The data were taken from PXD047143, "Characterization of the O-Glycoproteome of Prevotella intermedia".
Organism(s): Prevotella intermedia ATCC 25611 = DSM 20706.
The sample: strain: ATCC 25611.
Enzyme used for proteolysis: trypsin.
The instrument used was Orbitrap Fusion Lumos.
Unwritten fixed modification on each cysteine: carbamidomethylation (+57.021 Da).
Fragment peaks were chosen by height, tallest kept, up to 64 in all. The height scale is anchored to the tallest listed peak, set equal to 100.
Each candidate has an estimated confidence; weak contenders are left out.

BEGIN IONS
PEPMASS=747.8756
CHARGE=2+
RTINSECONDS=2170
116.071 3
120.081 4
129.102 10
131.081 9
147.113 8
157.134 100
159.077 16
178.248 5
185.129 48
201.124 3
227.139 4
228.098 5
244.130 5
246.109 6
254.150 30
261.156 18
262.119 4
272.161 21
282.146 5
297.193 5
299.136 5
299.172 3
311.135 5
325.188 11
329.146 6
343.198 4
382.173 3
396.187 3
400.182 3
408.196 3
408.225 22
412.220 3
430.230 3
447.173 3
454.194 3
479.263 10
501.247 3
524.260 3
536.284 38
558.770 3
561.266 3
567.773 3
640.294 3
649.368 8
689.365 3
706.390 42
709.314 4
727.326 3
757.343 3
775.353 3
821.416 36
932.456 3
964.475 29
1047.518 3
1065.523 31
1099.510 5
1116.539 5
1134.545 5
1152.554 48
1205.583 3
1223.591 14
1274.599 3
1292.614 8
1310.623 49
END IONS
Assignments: {"y1 +K": 147.113, "y2 +N": 261.156, "y3 +F": 408.225, "y4 +A": 479.263, "y5 +G": 536.284, "y6 +L": 649.368, "y7 +G": 706.390, "y8 +D": 821.416, "y9 +E[Methyl]": 964.475, "y10 +T": 1065.523, "y11 +S": 1152.554, "y12 +A": 1223.591, "y13 +S": 1310.623, "b2 +AI": 185.129, "b3 +S": 272.161, "b4 +A": 343.198, "b5 +S": 430.230, "y1-H2O": 129.102, "y2-NH3": 244.130, "y7-NH3": 689.365, "y10-H2O": 1047.518, "y10-H2O++": 524.260, "y11-H2O": 1134.545, "y11-H2O++": 567.773, "y12-H2O": 1205.583, "y13-H2O": 1292.614, "b3-H2O": 254.150, "b4-H2O": 325.188, "b5-H2O": 412.220, "a2": 157.134, "SA-CO internal": 131.081, "SA internal": 159.077, "IS internal": 201.124, "SAS-H2O internal": 228.098, "SAS internal": 246.109, "FN internal": 262.119, "GLGA internal": 299.172, "STE[Methyl]D internal": 447.173, "imm. F": 120.081}
Top hit: AISASTE[Methyl]DGLGAFNK (confidence 90%)
Formula: C64H103N17O24 | Cleavages seen: 13 of 14 | Observed mass: 1493.737 Da | Stretches of unproven order: A1-I2